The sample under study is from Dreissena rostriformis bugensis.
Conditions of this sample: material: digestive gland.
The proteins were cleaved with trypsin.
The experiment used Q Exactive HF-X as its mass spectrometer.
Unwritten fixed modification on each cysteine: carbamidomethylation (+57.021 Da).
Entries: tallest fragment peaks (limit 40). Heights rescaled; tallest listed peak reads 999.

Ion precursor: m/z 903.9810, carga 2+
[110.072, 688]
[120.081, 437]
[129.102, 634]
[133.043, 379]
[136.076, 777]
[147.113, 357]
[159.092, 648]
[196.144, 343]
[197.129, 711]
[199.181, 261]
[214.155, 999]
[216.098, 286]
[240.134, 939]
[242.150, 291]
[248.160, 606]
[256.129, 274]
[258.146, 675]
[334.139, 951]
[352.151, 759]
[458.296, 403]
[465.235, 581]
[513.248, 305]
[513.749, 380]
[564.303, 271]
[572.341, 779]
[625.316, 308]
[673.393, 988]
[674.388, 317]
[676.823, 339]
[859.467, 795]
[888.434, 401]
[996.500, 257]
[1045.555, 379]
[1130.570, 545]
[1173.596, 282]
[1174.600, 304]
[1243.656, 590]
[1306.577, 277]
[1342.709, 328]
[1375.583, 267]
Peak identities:
* 147.11 = y1
* 248.16 = y2
* 625.32 = y5
* 1130.57 = y9
* 1243.66 = y10
* 352.15 = b3
* 465.24 = b4
* 564.30 = b5
* 129.10 = y1-H2O
* 334.14 = b3-H2O
* 136.08 = immonium Y
Peptide: STYLVIYDKVYDVTK
Chance of being right: 99%
Other candidates: n/a
Elemental formula: C85H131N17O26; Theoretical neutral mass: 1805.9451 Da; Intensity explained: 32%; Backbone bonds with an ion: 7 of 14; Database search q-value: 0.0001; From protein: Cytochrome b5 (DPMN_174108, A0A9D4IHK1); Residues: 20-34; Stretches of unproven order: S1-Y3, Y7-V10, Y11-V13